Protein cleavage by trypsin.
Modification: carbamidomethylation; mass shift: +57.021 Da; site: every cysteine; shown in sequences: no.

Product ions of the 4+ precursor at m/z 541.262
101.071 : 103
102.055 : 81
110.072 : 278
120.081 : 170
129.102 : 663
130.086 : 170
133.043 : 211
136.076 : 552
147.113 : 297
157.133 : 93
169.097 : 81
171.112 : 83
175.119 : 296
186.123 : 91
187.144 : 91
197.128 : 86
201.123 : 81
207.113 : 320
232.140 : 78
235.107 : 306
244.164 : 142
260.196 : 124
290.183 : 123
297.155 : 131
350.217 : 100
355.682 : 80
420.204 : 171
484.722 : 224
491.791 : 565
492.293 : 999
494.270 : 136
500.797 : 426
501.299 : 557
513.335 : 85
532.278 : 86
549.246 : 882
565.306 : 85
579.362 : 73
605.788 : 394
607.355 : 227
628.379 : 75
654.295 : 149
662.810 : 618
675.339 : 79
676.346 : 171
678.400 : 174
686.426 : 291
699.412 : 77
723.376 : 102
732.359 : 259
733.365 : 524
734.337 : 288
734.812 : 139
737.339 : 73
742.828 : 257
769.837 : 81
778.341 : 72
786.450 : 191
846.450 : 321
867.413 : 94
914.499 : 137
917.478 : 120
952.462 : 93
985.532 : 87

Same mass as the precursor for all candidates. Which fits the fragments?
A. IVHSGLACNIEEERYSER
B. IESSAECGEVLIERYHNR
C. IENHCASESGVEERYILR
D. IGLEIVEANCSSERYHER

Answer: A (IVHSGLACNIEEERYSER). Matched b and y fragment ions: 14 for A, 1 for B, 1 for C and 2 for D.

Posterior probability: 99%
What each peak is:
mz,ion
549.246,y8^2+
662.810,y10^2+
136.076,imm(Y)
605.788,y9^2+
175.119,y1
110.072,imm(H)
742.828,y11^2+
607.355,b6
484.722,y7^2+
133.043,imm(C(cam))
678.400,b7
420.204,y6^2+
654.295,y10-NH3^2+
494.270,b5
350.217,b3
952.462,b9
769.837,y12-NH3^2+
102.055,imm(E)
355.682,y5^2+
579.362,a6
778.341,y12^2+